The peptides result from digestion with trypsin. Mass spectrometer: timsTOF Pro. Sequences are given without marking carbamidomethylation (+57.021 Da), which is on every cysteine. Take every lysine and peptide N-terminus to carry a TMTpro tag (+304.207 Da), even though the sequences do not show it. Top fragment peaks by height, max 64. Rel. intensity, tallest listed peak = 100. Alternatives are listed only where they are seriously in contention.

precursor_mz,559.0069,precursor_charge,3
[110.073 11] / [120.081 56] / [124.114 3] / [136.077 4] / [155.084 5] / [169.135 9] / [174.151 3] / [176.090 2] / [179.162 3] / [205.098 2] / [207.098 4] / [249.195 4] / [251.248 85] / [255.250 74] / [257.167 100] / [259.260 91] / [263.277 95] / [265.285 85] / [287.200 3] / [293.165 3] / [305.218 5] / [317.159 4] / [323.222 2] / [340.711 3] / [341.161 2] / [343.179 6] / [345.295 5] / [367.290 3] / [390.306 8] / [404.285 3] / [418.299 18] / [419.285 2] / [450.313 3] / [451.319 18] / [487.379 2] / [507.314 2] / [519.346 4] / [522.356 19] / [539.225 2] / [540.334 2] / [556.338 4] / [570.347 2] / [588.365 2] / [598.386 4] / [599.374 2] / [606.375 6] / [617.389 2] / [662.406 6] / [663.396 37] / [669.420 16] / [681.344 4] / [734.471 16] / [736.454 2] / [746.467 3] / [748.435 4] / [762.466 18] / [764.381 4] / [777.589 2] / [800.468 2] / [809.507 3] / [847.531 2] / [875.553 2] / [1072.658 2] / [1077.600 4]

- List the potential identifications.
  LTSGVLMFAK (secure)

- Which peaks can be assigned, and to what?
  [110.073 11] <n/a> / [120.081 56] <Imm-F> / [124.114 3] <n/a> / [136.077 4] <n/a> / [155.084 5] <n/a> / [169.135 9] <n/a> / [174.151 3] <n/a> / [176.090 2] <n/a> / [179.162 3] <n/a> / [205.098 2] <n/a> / [207.098 4] <n/a> / [249.195 4] <n/a> / [251.248 85] <n/a> / [255.250 74] <n/a> / [257.167 100] <n/a> / [259.260 91] <n/a> / [263.277 95] <n/a> / [265.285 85] <n/a> / [287.200 3] <n/a> / [293.165 3] <n/a> / [305.218 5] <n/a> / [317.159 4] <n/a> / [323.222 2] <n/a> / [340.711 3] <n/a> / [341.161 2] <n/a> / [343.179 6] <n/a> / [345.295 5] <n/a> / [367.290 3] <n/a> / [390.306 8] <a1> / [404.285 3] <n/a> / [418.299 18] <b1> / [419.285 2] <n/a> / [450.313 3] <n/a> / [451.319 18] <y1> / [487.379 2] <n/a> / [507.314 2] <n/a> / [519.346 4] <b2> / [522.356 19] <y2> / [539.225 2] <n/a> / [540.334 2] <n/a> / [556.338 4] <n/a> / [570.347 2] <n/a> / [588.365 2] <b3-H2O> / [598.386 4] <n/a> / [599.374 2] <n/a> / [606.375 6] <b3> / [617.389 2] <n/a> / [662.406 6] <n/a> / [663.396 37] <b4> / [669.420 16] <y3> / [681.344 4] <n/a> / [734.471 16] <a5> / [736.454 2] <n/a> / [746.467 3] <n/a> / [748.435 4] <n/a> / [762.466 18] <b5> / [764.381 4] <n/a> / [777.589 2] <n/a> / [800.468 2] <y4> / [809.507 3] <n/a> / [847.531 2] <n/a> / [875.553 2] <b6> / [1072.658 2] <n/a> / [1077.600 4] <n/a>